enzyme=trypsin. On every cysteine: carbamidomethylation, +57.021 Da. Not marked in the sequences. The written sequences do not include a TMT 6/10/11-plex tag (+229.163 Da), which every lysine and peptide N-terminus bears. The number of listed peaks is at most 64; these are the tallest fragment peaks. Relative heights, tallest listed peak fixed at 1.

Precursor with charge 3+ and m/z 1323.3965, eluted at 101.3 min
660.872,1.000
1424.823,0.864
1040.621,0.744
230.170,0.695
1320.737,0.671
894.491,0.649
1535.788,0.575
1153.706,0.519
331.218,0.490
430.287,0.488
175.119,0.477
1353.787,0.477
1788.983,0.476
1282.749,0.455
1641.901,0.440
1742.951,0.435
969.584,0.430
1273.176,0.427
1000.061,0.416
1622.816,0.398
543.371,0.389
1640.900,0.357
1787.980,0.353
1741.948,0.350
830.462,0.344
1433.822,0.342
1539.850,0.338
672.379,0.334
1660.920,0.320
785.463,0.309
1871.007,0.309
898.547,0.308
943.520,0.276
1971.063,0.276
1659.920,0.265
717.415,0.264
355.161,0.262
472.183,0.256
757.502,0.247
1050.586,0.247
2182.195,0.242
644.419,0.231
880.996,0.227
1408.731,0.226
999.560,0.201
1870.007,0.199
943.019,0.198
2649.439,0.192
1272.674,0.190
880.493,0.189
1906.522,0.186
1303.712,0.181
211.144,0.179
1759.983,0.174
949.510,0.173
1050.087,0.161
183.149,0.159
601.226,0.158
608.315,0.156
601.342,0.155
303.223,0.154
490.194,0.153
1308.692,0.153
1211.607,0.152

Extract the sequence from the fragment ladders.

The precursor is at m/z 1323.3965, its charge is 3+, and its neutral mass is 3967.168 Da.

y ladder from the C-terminus, baseline water + proton = 19.018:
y1 175.119: +156.101 = R
y(n) 601.342: +426.223 = an unread stretch
y(n) 672.379: +71.037 = A
y(n) 785.463: +113.084 = L/I
y(n) 898.547: +113.084 = L/I
y(n) 969.584: +71.037 = A
y(n) 1040.621: +71.037 = A
y(n) 1153.706: +113.085 = L/I
y(n) 1282.749: +129.043 = E
y(n) 1353.787: +71.038 = A
y(n) 1424.823: +71.036 = A
y(n) 1539.850: +115.027 = D
y(n) 1640.900: +101.050 = T
y(n) 1741.948: +101.048 = T
y(n) 1870.007: +128.059 = Q
y(n) 1971.063: +101.056 = T
What remains between the final y ion and the whole peptide (MH+)? 1997.11 = an unread stretch

Stepping through the b ions from the N-terminus, beginning from a proton (1.007):
b1 331.218: +330.211 = T with the terminal +229.16
b2 430.287: +99.069 = V
b3 543.371: +113.084 = L/I
b4 644.419: +101.048 = T
b5 757.502: +113.083 = L/I
b(n) 1320.737: +563.235 = an unread stretch
b(n) 1433.822: +113.085 = L/I
b(n) 1659.920: +226.098 = a gap, perhaps E + P
b(n) 1787.980: +128.060 = Q

From b 1787.980, y 1971.063 and the neutral mass: 210.14 = a gap, perhaps L/I + P

Sequence with mass gaps: TVLTL<563.235>L<226.098>Q<210.14>TQTTDAAELAALLA<426.223>R. Mass does not tell L from I, so L stands for either.

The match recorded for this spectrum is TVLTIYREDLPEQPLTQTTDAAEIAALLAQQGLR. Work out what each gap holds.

563.235: YRED, 563.234 by calculation
226.098: PE, 226.095 by calculation
210.14: PL, 210.137 by calculation
426.223: QQGL, 426.223 by calculation
The peptide's calculated mass is 3967.147 Da.

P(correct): 0.99
Identified fragments: 175.119 [y1], 183.149 [int. LP-CO], 211.144 [int. LP], 230.170 [cleaved tag], 303.223 [a1], 331.218 [b1], 355.161 [int. PEQ], 430.287 [b2], 543.371 [b3], 601.342 [y5], 644.419 [b4], 660.872 [b9++], 672.379 [y6], 717.415 [b10++], 757.502 [b5], 785.463 [y7], 830.462 [b12++], 894.491 [b13++], 898.547 [y8], 943.019 [b14++], 943.520 [b14++ M+1], 969.584 [y9], 999.560 [b15++], 1000.061 [b15++ M+1], 1040.621 [y10], 1050.087 [b16++], 1050.586 [b16++ M+1], 1153.706 [y11], 1272.674 [b20++], 1273.176 [b20++ M+1], 1282.749 [y12], 1303.712 [b9-NH3], 1320.737 [b9], 1353.787 [y13], 1424.823 [y14], 1433.822 [b10], 1539.850 [y15], 1640.900 [y16], 1641.901 [b12-H2O], 1659.920 [b12], 1660.920 [b12 M+1], 1741.948 [y17], 1742.951 [y17 M+1], 1759.983 [a13], 1787.980 [b13], 1788.983 [b13 M+1], 1870.007 [y18], 1871.007 [y18 M+1], 1971.063 [y19]